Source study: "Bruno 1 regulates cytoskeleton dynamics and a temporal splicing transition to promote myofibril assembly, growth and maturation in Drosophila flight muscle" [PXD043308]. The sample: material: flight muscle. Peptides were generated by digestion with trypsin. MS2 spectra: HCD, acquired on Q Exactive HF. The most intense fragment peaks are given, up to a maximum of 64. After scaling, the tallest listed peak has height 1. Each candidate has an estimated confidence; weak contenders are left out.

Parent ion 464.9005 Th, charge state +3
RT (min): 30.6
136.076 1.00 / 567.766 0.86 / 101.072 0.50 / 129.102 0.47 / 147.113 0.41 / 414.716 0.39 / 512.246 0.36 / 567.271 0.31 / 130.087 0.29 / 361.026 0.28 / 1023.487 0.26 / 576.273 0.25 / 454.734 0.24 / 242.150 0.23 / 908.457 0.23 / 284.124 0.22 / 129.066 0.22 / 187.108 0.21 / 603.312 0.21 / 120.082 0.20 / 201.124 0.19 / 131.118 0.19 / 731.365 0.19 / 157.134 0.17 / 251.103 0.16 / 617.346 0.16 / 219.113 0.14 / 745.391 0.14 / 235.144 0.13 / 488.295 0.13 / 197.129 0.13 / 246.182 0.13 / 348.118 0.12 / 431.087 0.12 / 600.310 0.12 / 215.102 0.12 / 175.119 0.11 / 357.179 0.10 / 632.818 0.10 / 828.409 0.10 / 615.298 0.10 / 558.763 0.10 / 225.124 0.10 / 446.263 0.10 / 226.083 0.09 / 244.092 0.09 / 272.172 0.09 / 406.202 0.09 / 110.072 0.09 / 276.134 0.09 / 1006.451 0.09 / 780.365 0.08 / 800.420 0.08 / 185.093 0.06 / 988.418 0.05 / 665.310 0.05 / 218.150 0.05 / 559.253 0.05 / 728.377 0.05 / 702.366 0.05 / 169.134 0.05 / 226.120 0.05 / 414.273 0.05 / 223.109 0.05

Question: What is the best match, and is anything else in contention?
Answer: GALQDYQERNAK [almost certain, 99%]

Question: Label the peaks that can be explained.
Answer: 147.113 -> y_1, 218.150 -> y_2, 488.295 -> y_4, 745.391 -> y_6, 908.457 -> y_7, 454.734 -> y_7^2+, 1023.487 -> y_8, 512.246 -> y_8^2+, 576.273 -> y_9^2+, 632.818 -> y_10^2+, 129.066 -> b_2, 242.150 -> b_3, 129.102 -> y_1-H2O, 130.087 -> y_1-NH3, 201.124 -> y_2-NH3, 600.310 -> y_5-NH3, 728.377 -> y_6-NH3, 1006.451 -> y_8-NH3, 567.271 -> y_9-H2O^2+, 567.766 -> y_9-NH3^2+, 101.072 -> a_2, 244.092 -> internal QD, 357.179 -> internal LQD, 136.076 -> immonium Y

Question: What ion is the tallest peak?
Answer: Identity of m/z 136.076: immonium Y - the immonium ion of tyrosine.

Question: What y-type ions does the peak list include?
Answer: y1, y2, y4, y6, y7, y8, y9 and y10.